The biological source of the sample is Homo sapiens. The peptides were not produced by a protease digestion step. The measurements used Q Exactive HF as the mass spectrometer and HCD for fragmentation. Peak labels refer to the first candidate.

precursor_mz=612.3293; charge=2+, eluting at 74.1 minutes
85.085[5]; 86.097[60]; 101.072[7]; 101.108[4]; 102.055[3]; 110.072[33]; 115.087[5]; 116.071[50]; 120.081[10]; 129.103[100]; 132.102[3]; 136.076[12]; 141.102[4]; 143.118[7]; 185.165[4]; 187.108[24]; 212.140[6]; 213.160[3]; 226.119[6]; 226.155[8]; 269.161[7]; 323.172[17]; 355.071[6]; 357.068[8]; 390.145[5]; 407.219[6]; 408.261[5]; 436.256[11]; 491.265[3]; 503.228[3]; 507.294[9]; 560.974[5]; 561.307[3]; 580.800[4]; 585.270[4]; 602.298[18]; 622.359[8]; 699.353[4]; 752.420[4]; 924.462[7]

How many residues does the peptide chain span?
Its length is 11 residues.

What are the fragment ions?
y1 at 116.071, y2 at 187.108, y6 at 622.359, b2 at 213.160, b5 at 602.298, b6 at 699.353, b8 at 924.462, b5-NH3 at 585.270, a2 at 185.165, int. QPP at 323.172, int. M[Oxidation]NQ at 390.145, int. PPQI at 436.256, int. LM[Oxidation]NQ at 503.228, int. PPQIA at 507.294, imm(L/I) at 86.097, imm(Q) at 101.072

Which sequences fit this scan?
VLM[Oxidation]NQPPQIAP
Confidence: 99%